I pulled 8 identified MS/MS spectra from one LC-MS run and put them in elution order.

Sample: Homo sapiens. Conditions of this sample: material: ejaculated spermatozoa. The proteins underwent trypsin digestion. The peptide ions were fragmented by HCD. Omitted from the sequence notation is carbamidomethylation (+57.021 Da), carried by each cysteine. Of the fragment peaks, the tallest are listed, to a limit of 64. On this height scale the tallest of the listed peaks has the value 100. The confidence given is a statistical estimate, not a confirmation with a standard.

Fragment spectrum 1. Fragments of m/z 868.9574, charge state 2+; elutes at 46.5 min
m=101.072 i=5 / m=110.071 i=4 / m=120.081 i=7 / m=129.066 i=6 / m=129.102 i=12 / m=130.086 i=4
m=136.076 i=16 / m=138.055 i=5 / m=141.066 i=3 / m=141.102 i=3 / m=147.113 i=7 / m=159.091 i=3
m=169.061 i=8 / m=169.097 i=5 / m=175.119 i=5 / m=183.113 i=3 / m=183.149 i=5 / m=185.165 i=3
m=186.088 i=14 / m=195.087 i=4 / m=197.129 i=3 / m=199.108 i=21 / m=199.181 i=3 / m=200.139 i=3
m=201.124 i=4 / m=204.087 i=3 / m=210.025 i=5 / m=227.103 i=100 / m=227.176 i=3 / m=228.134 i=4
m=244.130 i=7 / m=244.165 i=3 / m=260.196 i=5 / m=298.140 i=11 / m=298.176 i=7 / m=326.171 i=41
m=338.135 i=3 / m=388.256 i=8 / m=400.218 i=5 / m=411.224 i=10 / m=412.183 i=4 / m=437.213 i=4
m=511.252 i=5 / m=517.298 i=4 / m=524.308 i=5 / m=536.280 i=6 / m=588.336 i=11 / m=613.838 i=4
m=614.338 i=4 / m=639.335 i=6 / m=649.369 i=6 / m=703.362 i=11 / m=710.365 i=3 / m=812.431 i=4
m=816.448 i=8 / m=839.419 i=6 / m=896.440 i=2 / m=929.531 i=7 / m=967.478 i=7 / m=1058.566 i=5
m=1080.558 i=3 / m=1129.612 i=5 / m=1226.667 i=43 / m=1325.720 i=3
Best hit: GQPEVPAQ(deam)LLDAEGAIK
Chance of being right: 0.99
Other possibilities: -
PTMs: deamidation on Q8
Molecular formula: C76H125N19O27
Cleavages seen: 13 of 16
Protein: Calcium-binding tyrosine phosphorylation-regulated protein (CABYR, O75952)
Organism: Homo sapiens
Assignments: 101.07 (imm(Q)), 129.10 (y1-H2O), 130.09 (y1-NH3), 147.11 (y1), 169.06 (b2-NH3), 186.09 (b2), 260.20 (y2), 298.14 (int. PAQ(deam)), 326.17 (int. PEV), 388.26 (y4), 400.22 (y8-NH3(2+)), 411.22 (int. PAQ(deam)L), 412.18 (b4), 511.25 (b5), 517.30 (y5), 524.31 (int. PAQ(deam)LL), 588.34 (y6), 613.84 (y12(2+)), 614.34 (y12(2+) 13C), 639.34 (int. PAQ(deam)LLD), 703.36 (y7), 816.45 (y8), 929.53 (y9), 1058.57 (y10), 1129.61 (y11), 1226.67 (y12), 1325.72 (y13)

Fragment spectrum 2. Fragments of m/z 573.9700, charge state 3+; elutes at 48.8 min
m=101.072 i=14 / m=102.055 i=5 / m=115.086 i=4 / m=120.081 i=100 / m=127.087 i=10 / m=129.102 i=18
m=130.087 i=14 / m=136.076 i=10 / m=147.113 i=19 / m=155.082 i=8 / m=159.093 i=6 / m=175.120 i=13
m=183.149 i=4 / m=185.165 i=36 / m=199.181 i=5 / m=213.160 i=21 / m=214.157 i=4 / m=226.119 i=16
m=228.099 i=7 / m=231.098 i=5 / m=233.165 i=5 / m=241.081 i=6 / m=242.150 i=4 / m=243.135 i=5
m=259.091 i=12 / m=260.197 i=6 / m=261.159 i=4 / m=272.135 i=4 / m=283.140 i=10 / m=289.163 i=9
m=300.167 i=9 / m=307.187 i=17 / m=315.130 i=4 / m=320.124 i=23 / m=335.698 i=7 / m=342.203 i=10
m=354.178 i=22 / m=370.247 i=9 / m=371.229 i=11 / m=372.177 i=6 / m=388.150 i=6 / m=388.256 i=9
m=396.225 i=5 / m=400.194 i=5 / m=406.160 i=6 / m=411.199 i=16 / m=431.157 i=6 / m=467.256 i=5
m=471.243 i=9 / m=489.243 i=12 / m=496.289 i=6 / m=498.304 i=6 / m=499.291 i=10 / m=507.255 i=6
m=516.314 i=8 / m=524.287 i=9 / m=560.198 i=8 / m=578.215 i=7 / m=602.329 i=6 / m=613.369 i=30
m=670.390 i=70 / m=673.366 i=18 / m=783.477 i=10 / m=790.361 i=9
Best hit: VIEEFGDFLGPQQIK
Chance of being right: 0.99
Other possibilities: -
PTMs: none
Molecular formula: C80H122N18O24
Cleavages seen: 11 of 14
Protein: Maestro heat-like repeat-containing protein family member 7 (MROH7, Q68CQ1)
Organism: Homo sapiens
Assignments: 101.07 (imm(Q)), 102.06 (imm(E)), 120.08 (imm(F)), 127.09 (int. GP-CO), 129.10 (y1-H2O), 130.09 (y1-NH3), 147.11 (y1), 155.08 (int. GP), 185.17 (a2), 213.16 (b2), 214.16 (int. QI-CO), 226.12 (int. PQ), 231.10 (int. EE-CO), 233.17 (int. FL-CO), 241.08 (int. EE-H2O), 242.15 (int. QI), 243.14 (int. IE), 259.09 (int. EE), 260.20 (y2), 261.16 (int. FL), 283.14 (int. GPQ), 307.19 (y5(2+)), 320.12 (int. FGD), 335.70 (y6(2+)), 342.20 (b3), 354.18 (int. PQQ), 370.25 (y3-H2O), 371.23 (y3-NH3), 372.18 (int. IEE), 388.15 (int. EEF-H2O), 388.26 (y3), 396.23 (int. LGPQ), 406.16 (int. EEF), 411.20 (int. GPQQ), 471.24 (b4), 498.30 (y4-H2O), 499.29 (y4-NH3), 516.31 (y4), 613.37 (y5), 670.39 (y6), 783.48 (y7), 790.36 (b7)

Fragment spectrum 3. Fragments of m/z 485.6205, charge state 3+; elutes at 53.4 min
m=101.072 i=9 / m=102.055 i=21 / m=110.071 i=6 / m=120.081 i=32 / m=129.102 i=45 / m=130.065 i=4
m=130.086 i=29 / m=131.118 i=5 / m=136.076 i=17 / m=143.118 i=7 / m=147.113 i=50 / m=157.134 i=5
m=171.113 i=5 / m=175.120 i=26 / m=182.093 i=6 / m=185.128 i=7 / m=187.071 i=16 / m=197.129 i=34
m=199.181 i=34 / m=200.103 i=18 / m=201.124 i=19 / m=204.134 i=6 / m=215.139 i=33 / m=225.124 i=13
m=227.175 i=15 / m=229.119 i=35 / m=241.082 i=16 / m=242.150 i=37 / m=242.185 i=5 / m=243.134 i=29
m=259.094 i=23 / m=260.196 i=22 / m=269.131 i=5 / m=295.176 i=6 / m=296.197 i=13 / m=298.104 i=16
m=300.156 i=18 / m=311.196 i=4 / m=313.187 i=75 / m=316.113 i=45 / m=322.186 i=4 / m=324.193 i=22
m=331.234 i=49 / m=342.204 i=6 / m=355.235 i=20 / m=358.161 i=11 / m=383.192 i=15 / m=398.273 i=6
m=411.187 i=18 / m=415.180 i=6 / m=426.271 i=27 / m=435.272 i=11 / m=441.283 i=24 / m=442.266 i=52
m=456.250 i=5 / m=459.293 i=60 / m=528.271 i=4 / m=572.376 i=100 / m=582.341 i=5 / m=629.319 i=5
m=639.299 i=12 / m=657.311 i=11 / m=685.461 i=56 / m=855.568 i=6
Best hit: ELVEEGLLIQALK
Chance of being right: 0.99
Other possibilities: -
PTMs: none
Molecular formula: C66H115N15O21
Cleavages seen: 10 of 12
Protein: Dynein regulatory complex protein 11 (IQCA1, Q86XH1)
Organism: Homo sapiens
Assignments: 101.07 (imm(Q)), 102.06 (a1), 129.10 (y1-H2O), 130.09 (y1-NH3), 143.12 (int. GL-CO), 147.11 (y1), 157.13 (int. AL-CO), 171.11 (int. GL), 185.13 (int. AL), 187.07 (int. EG), 199.18 (int. LL-CO), 200.10 (int. QA), 201.12 (int. VE-CO), 215.14 (a2), 225.12 (b2-H2O), 227.18 (int. LL), 229.12 (int. VE), 241.08 (int. EE-H2O), 242.15 (int. IQ), 242.19 (y2-H2O), 243.13 (b2), 259.09 (int. EE), 260.20 (y2), 298.10 (int. EEG-H2O), 300.16 (int. EGL), 313.19 (int. IQA), 316.11 (int. EEG), 324.19 (b3-H2O), 331.23 (y3), 342.20 (b3), 355.24 (int. LIQ), 358.16 (int. VEE), 415.18 (int. VEEG), 426.27 (int. LIQA), 441.28 (y4-H2O), 442.27 (y4-NH3), 459.29 (y4), 572.38 (y5), 629.32 (a6), 639.30 (b6-H2O), 657.31 (b6), 685.46 (y6), 855.57 (y8)

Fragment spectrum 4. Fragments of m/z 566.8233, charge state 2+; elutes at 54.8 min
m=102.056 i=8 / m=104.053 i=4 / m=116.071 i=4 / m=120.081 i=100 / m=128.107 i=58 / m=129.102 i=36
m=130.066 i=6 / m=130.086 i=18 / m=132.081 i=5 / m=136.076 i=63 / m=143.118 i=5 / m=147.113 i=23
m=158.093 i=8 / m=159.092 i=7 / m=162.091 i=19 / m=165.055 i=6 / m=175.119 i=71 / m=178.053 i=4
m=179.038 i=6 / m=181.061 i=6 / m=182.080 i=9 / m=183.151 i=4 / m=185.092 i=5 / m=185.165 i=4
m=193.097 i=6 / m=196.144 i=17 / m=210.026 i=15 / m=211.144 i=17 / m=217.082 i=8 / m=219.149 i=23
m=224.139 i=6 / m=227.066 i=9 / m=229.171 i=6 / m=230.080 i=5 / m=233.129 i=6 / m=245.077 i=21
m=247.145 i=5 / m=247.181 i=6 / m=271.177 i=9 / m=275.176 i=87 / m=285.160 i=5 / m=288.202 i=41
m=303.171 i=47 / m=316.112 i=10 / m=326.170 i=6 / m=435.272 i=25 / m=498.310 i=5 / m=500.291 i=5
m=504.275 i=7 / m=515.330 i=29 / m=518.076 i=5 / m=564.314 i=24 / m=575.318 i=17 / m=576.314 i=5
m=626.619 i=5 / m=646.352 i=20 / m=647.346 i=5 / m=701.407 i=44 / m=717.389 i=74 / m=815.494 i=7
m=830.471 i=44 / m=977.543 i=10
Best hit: (ac)-IFIAAASEIR
Chance of being right: 0.99
Other possibilities: -
PTMs: acetylation on the N-terminus
Molecular formula: C52H85N13O15
Cleavages seen: 8 of 9
Protein: BBSome complex member BBS7 (BBS7, Q8IWZ6)
Organism: Homo sapiens
Assignments: 102.06 (imm(E)), 120.08 (imm(F)), 128.11 (a1), 158.09 (y1-NH3), 175.12 (y1), 217.08 (int. SE), 271.18 (y2-NH3), 275.18 (a2), 285.16 (b2-H2O), 288.20 (y2), 303.17 (b2), 504.28 (y4), 575.32 (y5), 646.35 (y6), 717.39 (y7), 830.47 (y8), 977.54 (y9)

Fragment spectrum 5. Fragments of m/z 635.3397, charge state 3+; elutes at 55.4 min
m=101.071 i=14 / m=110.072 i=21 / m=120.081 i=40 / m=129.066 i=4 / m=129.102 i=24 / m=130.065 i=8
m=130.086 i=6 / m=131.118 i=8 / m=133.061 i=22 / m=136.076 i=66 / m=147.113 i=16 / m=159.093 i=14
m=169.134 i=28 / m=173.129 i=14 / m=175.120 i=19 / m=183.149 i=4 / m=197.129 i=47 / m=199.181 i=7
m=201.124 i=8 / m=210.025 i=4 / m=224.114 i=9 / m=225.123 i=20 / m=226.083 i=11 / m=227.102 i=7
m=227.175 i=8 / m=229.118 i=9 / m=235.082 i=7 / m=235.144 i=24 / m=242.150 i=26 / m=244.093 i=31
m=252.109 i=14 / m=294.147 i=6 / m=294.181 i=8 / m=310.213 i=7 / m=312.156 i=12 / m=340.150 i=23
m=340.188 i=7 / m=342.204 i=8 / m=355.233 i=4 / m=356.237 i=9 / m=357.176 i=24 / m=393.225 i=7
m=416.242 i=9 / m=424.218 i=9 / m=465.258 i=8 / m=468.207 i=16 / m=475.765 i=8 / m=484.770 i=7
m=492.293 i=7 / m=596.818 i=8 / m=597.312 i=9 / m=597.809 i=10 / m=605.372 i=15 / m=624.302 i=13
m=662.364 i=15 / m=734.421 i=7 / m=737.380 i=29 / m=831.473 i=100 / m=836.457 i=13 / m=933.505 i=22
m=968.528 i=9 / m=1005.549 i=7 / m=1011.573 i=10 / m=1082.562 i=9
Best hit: (pyro)-QLDQILQNHPEIVFAR
Chance of being right: 0.99
Other possibilities: -
PTMs: cyclisation to pyroglutamate on the N-terminus
Molecular formula: C86H134N24O25
Cleavages seen: 12 of 15
Protein: Sodium/potassium-transporting ATPase subunit alpha-4 (ATP1A4, Q13733)
Organism: Homo sapiens
Assignments: 101.07 (imm(Q)), 110.07 (imm(H)), 120.08 (imm(F)), 175.12 (y1), 197.13 (a2), 199.18 (int. IL-CO), 201.12 (int. LD-CO), 224.11 (int. NH-CO), 225.12 (b2), 227.10 (int. PE), 227.18 (int. IL), 229.12 (int. LD), 242.15 (int. QI), 244.09 (int. DQ), 252.11 (int. NH), 312.16 (a3), 340.15 (b3), 340.19 (int. PEI), 342.20 (int. EIV), 355.23 (int. QIL), 357.18 (int. LDQ), 393.23 (y3), 416.24 (y7(2+)), 468.21 (b4), 475.77 (y8-H2O(2+)), 484.77 (y8(2+)), 492.29 (y4), 596.82 (y10-H2O(2+)), 597.31 (y10-NH3(2+)), 597.81 (y10-NH3(2+) 13C), 605.37 (y5), 662.36 (y11(2+)), 734.42 (y6), 831.47 (y7), 968.53 (y8), 1082.56 (y9)

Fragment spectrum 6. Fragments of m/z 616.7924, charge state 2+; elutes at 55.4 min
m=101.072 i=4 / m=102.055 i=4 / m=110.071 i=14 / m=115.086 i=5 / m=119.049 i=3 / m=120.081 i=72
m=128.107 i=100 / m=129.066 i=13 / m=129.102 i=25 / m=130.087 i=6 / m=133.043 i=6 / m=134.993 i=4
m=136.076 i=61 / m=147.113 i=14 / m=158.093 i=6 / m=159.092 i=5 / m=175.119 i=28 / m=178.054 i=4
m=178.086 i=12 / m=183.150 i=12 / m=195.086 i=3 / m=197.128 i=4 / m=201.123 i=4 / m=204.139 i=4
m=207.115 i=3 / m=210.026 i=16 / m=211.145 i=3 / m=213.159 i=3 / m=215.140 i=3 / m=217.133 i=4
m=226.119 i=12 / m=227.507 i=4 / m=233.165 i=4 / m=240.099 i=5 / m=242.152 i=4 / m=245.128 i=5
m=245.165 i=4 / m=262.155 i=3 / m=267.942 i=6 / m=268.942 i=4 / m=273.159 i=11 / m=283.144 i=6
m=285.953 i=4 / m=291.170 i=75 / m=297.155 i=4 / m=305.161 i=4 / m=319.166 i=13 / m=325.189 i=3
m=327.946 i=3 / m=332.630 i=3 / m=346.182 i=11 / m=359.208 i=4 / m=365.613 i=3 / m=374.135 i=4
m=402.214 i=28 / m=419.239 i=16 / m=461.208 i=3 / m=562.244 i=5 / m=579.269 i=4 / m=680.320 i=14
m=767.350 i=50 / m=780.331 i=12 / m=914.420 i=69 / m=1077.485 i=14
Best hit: (ac)-LYFSTCPFR
Chance of being right: 0.99
Other possibilities: -
PTMs: acetylation on the N-terminus
Molecular formula: C58H81N13O15S
Cleavages seen: 7 of 8
Protein: Nuclear pore complex protein Nup155 (NUP155, O75694)
Organism: Homo sapiens
Assignments: 120.08 (imm(F)), 128.11 (a1), 133.04 (imm(C(cam))), 136.08 (imm(Y)), 158.09 (y1-NH3), 175.12 (y1), 217.13 (int. PF-CO), 245.13 (int. PF), 291.17 (a2), 305.16 (y2-NH3), 319.17 (b2), 402.21 (y3-NH3), 419.24 (y3), 562.24 (y4-NH3), 579.27 (y4), 680.32 (y5), 767.35 (y6), 914.42 (y7), 1077.49 (y8)

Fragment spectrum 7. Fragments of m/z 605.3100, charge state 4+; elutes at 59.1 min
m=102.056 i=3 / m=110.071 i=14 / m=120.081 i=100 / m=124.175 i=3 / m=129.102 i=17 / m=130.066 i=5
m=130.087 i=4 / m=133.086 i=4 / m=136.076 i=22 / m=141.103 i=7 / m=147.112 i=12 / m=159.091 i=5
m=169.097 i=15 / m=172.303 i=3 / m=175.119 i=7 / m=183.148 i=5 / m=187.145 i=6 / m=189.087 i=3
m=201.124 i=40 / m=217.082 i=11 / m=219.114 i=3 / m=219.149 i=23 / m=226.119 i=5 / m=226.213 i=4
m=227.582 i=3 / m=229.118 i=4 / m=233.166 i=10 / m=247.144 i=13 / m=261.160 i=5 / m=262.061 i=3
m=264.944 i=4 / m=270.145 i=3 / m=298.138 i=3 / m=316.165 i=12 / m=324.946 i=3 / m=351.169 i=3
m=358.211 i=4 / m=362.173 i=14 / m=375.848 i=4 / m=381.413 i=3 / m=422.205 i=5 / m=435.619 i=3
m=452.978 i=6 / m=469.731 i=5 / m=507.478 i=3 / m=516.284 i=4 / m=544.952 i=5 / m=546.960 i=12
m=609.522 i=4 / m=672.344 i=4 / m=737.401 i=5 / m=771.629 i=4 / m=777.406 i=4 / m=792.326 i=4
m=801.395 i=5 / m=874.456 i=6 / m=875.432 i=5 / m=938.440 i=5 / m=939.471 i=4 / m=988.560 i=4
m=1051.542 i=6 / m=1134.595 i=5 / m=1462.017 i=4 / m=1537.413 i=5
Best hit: FVDLSETPAFIFLHELHAM(ox)GK
Chance of being right: 0.90
Other possibilities: -
PTMs: oxidation on M19
Molecular formula: C113H168N26O31S
Cleavages seen: 9 of 20
Protein: Coiled-coil domain-containing protein 146 (CCDC146, Q8IYE0)
Organism: Homo sapiens
Assignments: 102.06 (imm(E)), 110.07 (imm(H)), 120.08 (imm(F)), 129.10 (y1-H2O), 130.09 (y1-NH3), 141.10 (int. PA-CO), 147.11 (y1), 169.10 (int. PA), 189.09 (int. SE-CO), 201.12 (int. LS), 217.08 (int. SE), 219.11 (int. AF), 219.15 (a2), 229.12 (int. DL), 233.17 (int. FI-CO), 247.14 (b2), 261.16 (int. FI), 270.15 (int. TPA), 316.17 (int. PAF), 351.17 (y3), 358.21 (y4-CH4SO), 362.17 (b3), 422.21 (y4), 469.73 (y8(2+)), 672.34 (y6), 801.40 (y7), 874.46 (y8-CH4SO), 938.44 (y8), 1051.54 (y9)

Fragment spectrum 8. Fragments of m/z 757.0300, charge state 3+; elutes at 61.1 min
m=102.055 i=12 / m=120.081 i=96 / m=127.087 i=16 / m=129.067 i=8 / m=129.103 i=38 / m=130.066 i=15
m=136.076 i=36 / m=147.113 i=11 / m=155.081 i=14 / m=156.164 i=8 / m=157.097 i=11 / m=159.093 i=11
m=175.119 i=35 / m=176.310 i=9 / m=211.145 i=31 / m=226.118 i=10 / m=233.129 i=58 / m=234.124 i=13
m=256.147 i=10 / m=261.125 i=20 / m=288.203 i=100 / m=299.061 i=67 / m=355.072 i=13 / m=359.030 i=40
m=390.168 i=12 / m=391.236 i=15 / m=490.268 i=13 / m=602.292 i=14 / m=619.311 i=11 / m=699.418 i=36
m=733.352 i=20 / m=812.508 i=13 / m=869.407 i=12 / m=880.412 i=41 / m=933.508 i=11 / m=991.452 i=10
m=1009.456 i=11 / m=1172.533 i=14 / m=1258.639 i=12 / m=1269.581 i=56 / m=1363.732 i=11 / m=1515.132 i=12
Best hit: NFGPLGWNIPYEFNESDLR selected as M+1
Chance of being right: 0.90
Other possibilities: -
PTMs: none
Molecular formula: C105H146N26O31
Cleavages seen: 9 of 18
Protein: Dynein axonemal heavy chain 3 (DNAH3, Q8TD57)
Organism: Homo sapiens
Assignments: 102.06 (imm(E)), 120.08 (imm(F)), 127.09 (int. GP-CO), 136.08 (imm(Y)), 155.08 (int. GP), 159.09 (imm(W)), 175.12 (y1), 211.15 (int. PL), 233.13 (int. PY-CO), 234.12 (a2), 261.13 (int. PY), 288.20 (y2), 390.17 (int. PYE), 490.27 (y4), 602.29 (y5-NH3), 619.31 (y5), 733.35 (y6), 869.41 (b8-NH3), 880.41 (y7), 991.45 (y8-H2O), 1009.46 (y8), 1172.53 (y9), 1269.58 (y10)